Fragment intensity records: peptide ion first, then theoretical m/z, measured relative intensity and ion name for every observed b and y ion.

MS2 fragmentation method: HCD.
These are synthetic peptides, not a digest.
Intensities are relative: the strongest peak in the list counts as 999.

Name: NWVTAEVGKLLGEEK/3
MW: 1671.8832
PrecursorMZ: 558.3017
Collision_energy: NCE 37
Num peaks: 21
147.113 231 y1
276.155 325 y2
301.130 355 b2
400.198 176 b3
405.198 43 y3
408.745 19 y7 2+
437.256 56 y8 2+
462.219 467 y4
486.790 227 y9 2+
551.311 213 y10 2+
575.304 426 y5
586.830 354 y11 2+
637.354 709 y12 2+
686.888 381 y13 2+
688.388 522 y6
816.483 183 y7
873.504 999 y8
972.572 453 y9
1101.615 232 y10
1172.652 229 y11
1273.700 122 y12

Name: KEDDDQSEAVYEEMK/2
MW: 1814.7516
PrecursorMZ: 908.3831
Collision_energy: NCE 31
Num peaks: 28
147.113 404 y1
258.145 55 b2
278.153 851 y2
373.172 278 b3
407.196 370 y3
488.199 301 b4
509.702 48 b9 2+
536.238 441 y4
559.236 73 b10 2+
603.226 401 b5
699.302 999 y5
731.284 130 b6
798.370 272 y6
818.316 56 b7
869.407 348 y7
947.359 210 b8
998.450 197 y8
1018.396 409 b9
1085.482 498 y9
1117.464 722 b10
1213.541 282 y10
1280.528 176 b11
1328.568 199 y11
1409.570 166 b12
1443.594 66 y12
1538.613 195 b13
1558.621 162 y13
1687.664 66 y14

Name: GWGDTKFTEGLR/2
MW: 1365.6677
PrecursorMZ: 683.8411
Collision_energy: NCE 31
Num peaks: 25
175.119 210 y1
244.108 433 b2
288.203 22 y2
301.130 70 b3
323.153 15 b6 2+
345.224 235 y3
416.156 82 b4
425.743 80 y7 2+
474.267 122 y4
476.267 258 y8 2+
517.204 108 b5
533.780 87 y9 2+
562.291 511 y10 2+
575.315 413 y5
645.299 33 b6
655.330 170 y11 2+
722.383 999 y6
792.367 61 b7
850.478 340 y7
893.415 24 b8
951.526 352 y8
1022.458 40 b9
1066.553 122 y9
1123.574 555 y10
1192.563 35 b11

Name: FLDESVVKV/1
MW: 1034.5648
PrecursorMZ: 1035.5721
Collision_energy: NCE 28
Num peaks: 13
246.181 417 y2
261.160 128 b2
345.250 451 y3
376.187 306 b3
444.318 130 y4
505.229 380 b4
531.350 298 y5
592.261 513 b5
660.393 305 y6
691.330 999 b6
775.420 192 y7
790.398 644 b7
918.493 165 b8

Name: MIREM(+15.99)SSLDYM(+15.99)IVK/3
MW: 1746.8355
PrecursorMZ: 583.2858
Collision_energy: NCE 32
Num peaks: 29
147.113 390 y1
201.120 66 b3 2+
245.132 128 b2
246.181 266 y2
265.641 60 b4 2+
335.186 28 y5 2+
339.159 185 b5 2+
359.265 155 y3
382.675 68 b6 2+
401.233 90 b3
426.191 56 b7 2+
449.241 31 y7 2+
506.301 140 y4
530.276 176 b4
540.247 88 b9 2+
621.778 27 b10 2+
669.364 505 y5
674.312 43 y11 2+
677.311 327 b5
752.363 215 y12 2+
764.343 219 b6
784.391 999 y6
808.905 394 y13 2+
851.375 442 b7
897.475 381 y7
964.459 44 b8
984.507 99 y8
1071.539 47 y9
1079.486 93 b9

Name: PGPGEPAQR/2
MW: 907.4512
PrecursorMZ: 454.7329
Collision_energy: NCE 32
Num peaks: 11
155.081 400 b2
175.119 107 y1
309.156 81 b4
377.696 999 y7 2+
406.206 103 y8 2+
438.198 66 b5
471.267 962 y4
600.310 176 y5
657.331 399 y6
754.384 379 y7
811.406 786 y8

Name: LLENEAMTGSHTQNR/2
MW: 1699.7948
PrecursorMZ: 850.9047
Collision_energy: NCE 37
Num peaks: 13
175.119 134 y1
227.175 341 b2
289.162 129 y2
518.268 262 y4
655.327 260 y5
742.359 139 y6
799.381 698 y7
900.428 999 y8
1031.469 900 y9
1102.506 752 y10
1231.548 406 y11
1345.591 282 y12
1474.634 173 y13

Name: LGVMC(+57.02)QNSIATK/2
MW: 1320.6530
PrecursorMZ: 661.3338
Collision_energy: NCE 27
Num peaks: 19
147.113 162 y1
171.113 160 b2
248.160 271 y2
270.181 518 b3
319.198 381 y3
401.222 101 b4
432.282 53 y4
461.227 238 y8 2+
519.314 120 y5
526.747 600 y9 2+
576.281 206 y10 2+
604.792 198 y11 2+
633.357 237 y6
761.415 326 y7
921.446 999 y8
1052.486 994 y9
1074.507 38 b10
1151.555 57 y10
1208.576 162 y11